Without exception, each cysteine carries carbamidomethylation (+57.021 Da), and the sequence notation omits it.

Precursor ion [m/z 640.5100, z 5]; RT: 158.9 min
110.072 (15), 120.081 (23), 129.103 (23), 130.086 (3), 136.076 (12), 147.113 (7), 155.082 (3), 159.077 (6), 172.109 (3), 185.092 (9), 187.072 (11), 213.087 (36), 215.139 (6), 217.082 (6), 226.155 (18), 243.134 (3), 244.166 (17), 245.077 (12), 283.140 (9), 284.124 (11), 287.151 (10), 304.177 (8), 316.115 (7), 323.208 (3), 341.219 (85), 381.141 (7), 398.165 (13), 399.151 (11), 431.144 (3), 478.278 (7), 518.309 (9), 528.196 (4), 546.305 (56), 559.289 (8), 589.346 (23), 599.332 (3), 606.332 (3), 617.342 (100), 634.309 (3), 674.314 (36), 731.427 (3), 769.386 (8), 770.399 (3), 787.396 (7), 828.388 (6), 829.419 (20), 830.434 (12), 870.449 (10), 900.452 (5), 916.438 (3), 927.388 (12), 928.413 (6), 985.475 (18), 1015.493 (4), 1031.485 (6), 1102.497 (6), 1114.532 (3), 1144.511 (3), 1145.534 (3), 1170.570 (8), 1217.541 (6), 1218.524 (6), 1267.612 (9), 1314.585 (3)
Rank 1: FRLEAPDADELPKGEFDPGQDTYQHPPK selected as M+1 (0.90)
Mods: none
Matched intensity: 88%
Order not fixed by the main ion series: F1-R2, L3-E4, P6-D7, L11-G14, E15-D17, G19-Q20, T22-Y23
Annotation: b5 at 617.34 | y3 at 341.22 | b4 at 546.31 | int. PKGEFD at 674.31 | int. PD at 213.09 | a5 at 589.35 | F immonium at 120.08 | y1-18 at 129.10 | b7 at 829.42 | y8 at 985.48 | y2-18 at 226.16 | y2 at 244.17 | H immonium at 110.07 | int. DPGQ at 398.17 | int. DE at 245.08 | Y immonium at 136.08 | int. APD at 284.12 | int. DA at 187.07 | int. PDAD at 399.15 | b2-17 at 287.15 | y7 at 870.45 | y11 at 1267.61 | a4 at 518.31 | int. PGQ at 283.14 | int. PD-28 at 185.09 | y10 at 1170.57 | b2 at 304.18 | int. PKGEF at 559.29 | y1 at 147.11 | int. ADE at 316.12 | y4 at 478.28 | int. LE-28 at 215.14 | int. DA-28 at 159.08 | int. DT at 217.08 | b8 at 900.45 | b9 at 1015.49 | int. PDADE at 528.20 | y11(2+) at 634.31 | int. PG at 155.08 | b10 at 1144.51 | y5 at 606.33 | b5-18 at 599.33 | y3-18 at 323.21 | b14(2+) at 770.40 | int. DADE at 431.14 | int. LE at 243.13 | y1-17 at 130.09

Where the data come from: organism=Homo sapiens. The sample: strain: HEK293T; material: cells; method: Q Exactive, data-dependent MS/MS. Digestion protease: trypsin. The technique used to fragment the peptides was HCD.